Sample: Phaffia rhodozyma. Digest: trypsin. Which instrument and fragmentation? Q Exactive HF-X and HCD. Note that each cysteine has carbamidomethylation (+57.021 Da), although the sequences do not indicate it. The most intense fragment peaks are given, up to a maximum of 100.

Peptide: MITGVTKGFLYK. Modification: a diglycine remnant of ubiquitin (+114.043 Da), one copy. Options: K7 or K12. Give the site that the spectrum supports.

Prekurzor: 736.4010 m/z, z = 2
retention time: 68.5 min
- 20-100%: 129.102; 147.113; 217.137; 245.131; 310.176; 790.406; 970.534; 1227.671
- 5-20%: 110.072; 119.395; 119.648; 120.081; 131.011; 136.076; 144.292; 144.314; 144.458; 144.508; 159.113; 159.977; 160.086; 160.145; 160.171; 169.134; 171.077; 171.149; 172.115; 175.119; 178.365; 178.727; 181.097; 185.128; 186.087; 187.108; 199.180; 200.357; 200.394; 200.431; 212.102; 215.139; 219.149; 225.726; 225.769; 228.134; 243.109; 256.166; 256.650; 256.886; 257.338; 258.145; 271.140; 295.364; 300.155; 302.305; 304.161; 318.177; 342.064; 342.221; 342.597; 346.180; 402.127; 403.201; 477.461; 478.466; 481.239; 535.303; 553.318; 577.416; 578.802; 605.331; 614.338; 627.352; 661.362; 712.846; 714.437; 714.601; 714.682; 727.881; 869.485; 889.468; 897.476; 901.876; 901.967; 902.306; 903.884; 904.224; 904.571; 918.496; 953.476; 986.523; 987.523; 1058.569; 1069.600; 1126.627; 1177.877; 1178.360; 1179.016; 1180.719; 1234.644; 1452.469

Judged by y(1) at 147.113, y(2) at 310.176 and y(5) at 627.352, the fit is to K7 and not to K12. Site = K7; peptide = MITGVTK(+114.04)GFLYK.

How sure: 0.99
Annotated peaks: {"immonium F": 120.08, "y(1)-H2O": 129.10, "immonium Y": 136.08, "y(1)": 147.11, "a(2)": 217.14, "b(2)": 245.13, "int. TGV": 258.15, "y(2)": 310.18, "b(3)": 346.18, "b(4)": 403.20, "y(8)++": 535.30, "y(10)-H2O++": 605.33, "y(10)++": 614.34, "y(5)": 627.35, "precursor-NH3++": 727.88, "y(6)": 869.49, "y(7)": 970.53, "y(8)": 1069.60, "y(9)": 1126.63, "y(10)": 1227.67}